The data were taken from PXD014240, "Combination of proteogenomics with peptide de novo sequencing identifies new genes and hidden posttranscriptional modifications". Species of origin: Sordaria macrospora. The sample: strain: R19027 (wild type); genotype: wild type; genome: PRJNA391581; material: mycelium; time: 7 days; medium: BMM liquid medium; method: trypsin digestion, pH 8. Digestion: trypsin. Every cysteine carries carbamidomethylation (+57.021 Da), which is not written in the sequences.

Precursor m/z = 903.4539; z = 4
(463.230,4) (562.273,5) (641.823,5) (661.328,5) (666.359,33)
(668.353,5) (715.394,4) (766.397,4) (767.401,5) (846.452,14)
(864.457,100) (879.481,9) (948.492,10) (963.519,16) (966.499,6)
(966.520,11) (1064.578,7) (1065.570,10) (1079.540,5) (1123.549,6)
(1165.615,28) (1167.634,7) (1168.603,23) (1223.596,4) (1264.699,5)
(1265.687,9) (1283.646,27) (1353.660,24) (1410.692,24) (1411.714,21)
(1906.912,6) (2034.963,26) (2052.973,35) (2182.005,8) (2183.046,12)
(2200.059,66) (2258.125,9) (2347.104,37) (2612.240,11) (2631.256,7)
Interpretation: HDRPFLLSMANAGPGTNGSQFFVTTVPTPHLDGK at M+1 (about even, 55%) / HDRPFLLSMANAGPGTN[Deamidated]GSQFFVTTVPTPHLDGK (less likely, 30%)
Either deamidation, or the instrument picked a heavier isotope.
Protein's organism: Sordaria macrospora; Observed mass: 3609.786 Da (M+1 peak)
Explained peaks (best match): 864.46: y8 | 666.36: y6 | 1165.62: y11 | 2034.96: b20-NH3 | 1353.66: b12 | 1410.69: b13 | 1168.60: b10 | 963.52: y9 | 846.45: y8-H2O | 2183.05: y21-NH3 | 966.52: b8 | 948.49: b8-H2O | 879.48: b7 | 2182.01: b21-NH3 | 1064.58: y10 | 1906.91: b19-NH3 | 641.82: b11++ | 1264.70: y12 | 767.40: y7 | 1079.54: b9-H2O | 661.33: PTPHLD internal | 766.40: b6 | 463.23: PHLD internal